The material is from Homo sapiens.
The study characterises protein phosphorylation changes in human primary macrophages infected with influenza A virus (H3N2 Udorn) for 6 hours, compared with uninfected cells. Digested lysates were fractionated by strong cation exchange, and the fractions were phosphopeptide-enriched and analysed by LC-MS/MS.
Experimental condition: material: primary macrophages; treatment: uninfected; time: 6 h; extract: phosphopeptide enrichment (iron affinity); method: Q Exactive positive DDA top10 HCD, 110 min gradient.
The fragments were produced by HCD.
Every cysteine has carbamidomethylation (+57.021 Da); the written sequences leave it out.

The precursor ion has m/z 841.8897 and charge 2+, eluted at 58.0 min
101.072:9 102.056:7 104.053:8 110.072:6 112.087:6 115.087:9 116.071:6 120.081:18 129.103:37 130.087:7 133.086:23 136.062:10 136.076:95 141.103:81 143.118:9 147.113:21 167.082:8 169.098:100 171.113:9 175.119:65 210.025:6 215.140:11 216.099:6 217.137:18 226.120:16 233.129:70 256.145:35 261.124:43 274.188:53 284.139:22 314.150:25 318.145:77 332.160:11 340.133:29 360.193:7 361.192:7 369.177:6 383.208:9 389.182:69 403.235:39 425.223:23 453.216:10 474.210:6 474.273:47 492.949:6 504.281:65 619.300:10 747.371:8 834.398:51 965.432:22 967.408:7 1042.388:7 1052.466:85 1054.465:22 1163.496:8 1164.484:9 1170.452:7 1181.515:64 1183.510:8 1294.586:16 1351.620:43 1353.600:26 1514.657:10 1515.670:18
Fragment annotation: 169.098 is b(2), 136.076 is immonium Y, 1052.466 is y(9), 141.103 is a(2), 318.145 is int. PYG, 233.129 is int. PY-CO, 389.182 is b(4), 504.281 is y(4), 175.119 is y(1), 1181.515 is y(10), 274.188 is y(2), 834.398 is y(7), 261.124 is int. PY, 1351.620 is y(12), 403.235 is y(3), 314.150 is b(3)-H2O, 965.432 is y(8), 1294.586 is y(11), 332.160 is b(3), 619.300 is y(5), 1514.657 is y(13), 101.072 is immonium Q, 143.118 is int. GI-CO, 1164.484 is y(10)-NH3, 171.113 is int. GI, 1163.496 is y(10)-H2O, 104.053 is immonium M, 747.371 is y(6), 102.056 is immonium E, 216.099 is int. SQ, 474.210 is y(8)-H2O²⁺, 112.087 is immonium R-NH3
Matches:
* APYGIESMSQDTEVR 99%
Calculated monoisotopic mass: 1681.7618 Da
Explained intensity: 71%
Measured neutral mass: 1681.765 Da
Order not fixed by the main ion series: A1-P2